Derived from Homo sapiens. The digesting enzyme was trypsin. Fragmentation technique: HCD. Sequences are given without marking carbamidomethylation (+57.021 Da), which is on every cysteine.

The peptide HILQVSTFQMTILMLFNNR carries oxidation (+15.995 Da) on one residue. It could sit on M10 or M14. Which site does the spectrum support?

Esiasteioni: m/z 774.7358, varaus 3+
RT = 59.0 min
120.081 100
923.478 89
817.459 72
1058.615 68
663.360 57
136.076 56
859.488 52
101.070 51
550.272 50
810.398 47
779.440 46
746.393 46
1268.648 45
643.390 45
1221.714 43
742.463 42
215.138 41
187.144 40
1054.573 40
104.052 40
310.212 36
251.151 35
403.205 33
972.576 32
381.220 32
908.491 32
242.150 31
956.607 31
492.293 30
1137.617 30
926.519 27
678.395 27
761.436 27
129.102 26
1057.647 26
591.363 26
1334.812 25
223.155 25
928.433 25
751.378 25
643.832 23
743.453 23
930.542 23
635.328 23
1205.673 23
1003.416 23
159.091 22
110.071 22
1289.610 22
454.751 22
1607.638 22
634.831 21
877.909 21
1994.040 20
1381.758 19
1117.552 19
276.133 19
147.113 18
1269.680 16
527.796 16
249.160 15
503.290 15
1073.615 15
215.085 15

Checked against y6 at 810.398, y7 at 923.478 and y9 at 1137.617: M14 fits, no fit for M10. With the modification at M14, the peptide reads HILQVSTFQMTILM[Oxidation]LFNNR.

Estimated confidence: 99%
Assignments: y3 403.205 | y4 550.272 | y5 663.360 | y6 810.398 | y7 923.478 | y9 1137.617 | y10 1268.648 | y10++ 634.831 | b2 251.151 | b4 492.293 | b5 591.363 | b6 678.395 | b7 779.440 | b8 926.519 | b9 1054.573 | b9++ 527.796 | b11++ 643.832 | y6-CH4SO 746.393 | y9-CH4SO 1073.615 | b7-H2O 761.436 | b7-H2O++ 381.220 | b8-H2O 908.491 | b8-H2O++ 454.751 | b11-NH3++ 635.328 | a2 223.155 | int(TI-CO) 187.144 | int(TI) 215.138 | int(LQ) 242.150 | int(FQ) 276.133 | immonium Q 101.070 | immonium M 104.052 | immonium H 110.071 | immonium F 120.081